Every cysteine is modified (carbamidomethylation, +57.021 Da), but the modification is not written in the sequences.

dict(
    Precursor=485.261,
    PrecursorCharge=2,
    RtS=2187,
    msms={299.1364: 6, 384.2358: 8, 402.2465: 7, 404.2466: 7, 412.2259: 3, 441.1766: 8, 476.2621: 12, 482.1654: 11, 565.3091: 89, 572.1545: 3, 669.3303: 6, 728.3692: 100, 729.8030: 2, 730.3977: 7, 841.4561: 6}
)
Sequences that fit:
1) QIYYNLR 0.99
Elemental formula: C45H68N12O12
Calculated mass: 968.5080 Da
Intensity explained: 83%
Peptide ends: one end was not made by the enzyme
Residues the ladder does not order: N5-R7
Fragment ions:
m/z 384.2358: y3-18
m/z 402.2465: y3
m/z 441.1766: int YYN
m/z 476.2621: p-18(2+)
m/z 565.3091: y4
m/z 728.3692: y5
m/z 841.4561: y6

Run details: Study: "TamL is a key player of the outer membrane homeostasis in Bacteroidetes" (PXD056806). This one is from Flavobacterium johnsoniae. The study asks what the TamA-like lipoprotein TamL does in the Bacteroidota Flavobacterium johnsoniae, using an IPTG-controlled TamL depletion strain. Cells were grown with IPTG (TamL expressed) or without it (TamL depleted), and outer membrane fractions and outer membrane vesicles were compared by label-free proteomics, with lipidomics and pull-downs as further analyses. Conditions of this sample: medium: CYE medium. Enzyme used for proteolysis: trypsin. Acquired on timsTOF Pro.